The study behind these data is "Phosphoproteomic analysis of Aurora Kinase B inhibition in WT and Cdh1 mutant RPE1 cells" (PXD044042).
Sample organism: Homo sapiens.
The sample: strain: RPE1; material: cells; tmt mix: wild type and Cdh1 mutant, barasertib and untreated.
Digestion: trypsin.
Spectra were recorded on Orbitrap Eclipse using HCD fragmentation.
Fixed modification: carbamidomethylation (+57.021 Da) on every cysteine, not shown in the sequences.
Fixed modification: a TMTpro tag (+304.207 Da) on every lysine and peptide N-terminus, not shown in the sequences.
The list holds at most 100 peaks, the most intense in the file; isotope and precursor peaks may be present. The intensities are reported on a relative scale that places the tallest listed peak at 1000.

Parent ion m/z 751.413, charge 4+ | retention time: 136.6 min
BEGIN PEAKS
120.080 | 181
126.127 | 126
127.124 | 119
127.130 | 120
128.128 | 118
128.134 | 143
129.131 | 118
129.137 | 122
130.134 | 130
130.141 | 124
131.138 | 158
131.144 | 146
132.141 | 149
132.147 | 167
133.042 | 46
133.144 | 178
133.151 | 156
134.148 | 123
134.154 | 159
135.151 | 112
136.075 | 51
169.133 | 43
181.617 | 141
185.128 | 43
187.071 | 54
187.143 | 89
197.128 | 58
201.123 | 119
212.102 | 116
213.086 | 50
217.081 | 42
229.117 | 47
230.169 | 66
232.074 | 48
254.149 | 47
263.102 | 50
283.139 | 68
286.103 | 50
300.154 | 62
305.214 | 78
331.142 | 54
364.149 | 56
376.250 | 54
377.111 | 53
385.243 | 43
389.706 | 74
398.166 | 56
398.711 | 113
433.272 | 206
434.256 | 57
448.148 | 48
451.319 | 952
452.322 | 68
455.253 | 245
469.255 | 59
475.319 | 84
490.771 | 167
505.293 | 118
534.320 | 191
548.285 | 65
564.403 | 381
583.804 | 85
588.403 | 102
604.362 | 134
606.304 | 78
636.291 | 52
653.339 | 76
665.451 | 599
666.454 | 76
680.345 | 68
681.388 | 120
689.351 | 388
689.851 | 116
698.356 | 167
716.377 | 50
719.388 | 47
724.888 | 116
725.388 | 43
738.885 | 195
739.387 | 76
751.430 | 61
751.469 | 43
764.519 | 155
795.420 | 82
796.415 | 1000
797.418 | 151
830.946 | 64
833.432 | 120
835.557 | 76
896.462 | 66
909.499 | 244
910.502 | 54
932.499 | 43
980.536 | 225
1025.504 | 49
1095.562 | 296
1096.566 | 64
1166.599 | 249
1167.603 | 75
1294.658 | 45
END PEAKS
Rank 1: QTFDLADAQTVLALSECAVTLK, firm, 99%
Modified residues: only the fixed ones | Chemical formula: C120[13C]14H222N28[15N]4O42S | Calculated mass: 3001.6291 Da | Intensity explained: 68% | Cleavages seen: 14 of 21 | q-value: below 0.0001 | From protein: Exportin-T (XPOT, O43592) | Residues: 884-905 | Organism: Homo sapiens | Neutral mass: 3001.623 Da | Order not fixed by the main ion series: T10-C17
Marked peaks: y1 451.319, y2 564.403, y3 665.451, y4 764.519, y5 835.557, b1 433.272, b2 534.320, b3 681.388, b4 796.415, b5 909.499, b6 980.536, b7 1095.562, b8 1166.599, b9 1294.658, int(LA) 185.128, int(AD) 187.071, int(TV) 201.123, int(SE) 217.081, int(DL) 229.117, int(CA) 232.074, int(FD) 263.102, int(DLA) 300.154, int(CAV) 331.142, int(TFD) 364.149, int(SEC) 377.111, int(TVLA) 385.243, int(SECA) 448.148, immonium F 120.080, immonium C(cam) 133.042, cleaved tag 305.214, reporter ion 126.127, reporter ion 127.124, reporter ion 127.130, reporter ion 128.128, reporter ion 128.134, reporter ion 129.131, reporter ion 129.137, reporter ion 130.134, reporter ion 130.141, reporter ion 131.138, reporter ion 131.144, reporter ion 132.141, reporter ion 132.147, reporter ion 133.144, reporter ion 133.151, reporter ion 134.148, reporter ion 134.154, reporter ion 135.151, y1 iso1 452.322, y3 iso1 666.454, b4 iso1 797.418, b5 iso1 910.502, b7 iso1 1096.566, b8 iso1 1167.603